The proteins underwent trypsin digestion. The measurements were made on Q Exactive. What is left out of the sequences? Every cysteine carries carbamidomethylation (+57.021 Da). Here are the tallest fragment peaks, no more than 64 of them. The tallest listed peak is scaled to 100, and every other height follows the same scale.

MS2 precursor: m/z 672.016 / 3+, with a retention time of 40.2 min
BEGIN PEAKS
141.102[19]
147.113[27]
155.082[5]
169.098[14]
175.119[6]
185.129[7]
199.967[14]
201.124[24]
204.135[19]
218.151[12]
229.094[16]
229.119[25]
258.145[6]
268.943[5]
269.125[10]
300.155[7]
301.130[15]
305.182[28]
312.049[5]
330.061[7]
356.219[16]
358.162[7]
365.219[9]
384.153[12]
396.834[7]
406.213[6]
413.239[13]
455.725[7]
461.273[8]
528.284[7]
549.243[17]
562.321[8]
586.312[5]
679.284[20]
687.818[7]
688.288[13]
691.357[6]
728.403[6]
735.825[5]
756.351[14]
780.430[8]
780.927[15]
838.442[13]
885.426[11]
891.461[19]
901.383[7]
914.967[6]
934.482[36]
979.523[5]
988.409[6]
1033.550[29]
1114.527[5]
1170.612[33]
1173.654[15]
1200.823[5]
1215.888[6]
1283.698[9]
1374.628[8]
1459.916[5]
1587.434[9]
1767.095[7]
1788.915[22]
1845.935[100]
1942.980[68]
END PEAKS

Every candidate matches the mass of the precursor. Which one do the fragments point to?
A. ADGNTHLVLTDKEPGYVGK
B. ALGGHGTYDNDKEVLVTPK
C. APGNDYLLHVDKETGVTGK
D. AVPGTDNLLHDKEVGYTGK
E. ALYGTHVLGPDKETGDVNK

Answer: C
A count of matched b and y ions gives 3 for A, 3 for B, 15 for C, 4 for D and 4 for E.

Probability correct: 0.99
Fragment matches: 147.113 [y1 +K], 204.135 [y2 +G], 305.182 [y3 +T], 461.273 [y5 +GV], 562.321 [y6 +T], 691.357 [y7 +E], 934.482 [y9 +DK], 1033.550 [y10 +V], 1170.612 [y11 +H], 1283.698 [y12 +L], 780.430 [y14^2 +YL], 1788.915 [y16 +ND], 1845.935 [y17 +G], 1942.980 [y18 +P], 169.098 [b2 +AP], 914.967 [y17-NH3^2], 141.102 [a2], 155.082 [PG internal], 201.124 [VT internal], 258.145 [KE internal], 269.125 [PGN internal], 384.153 [PGND internal]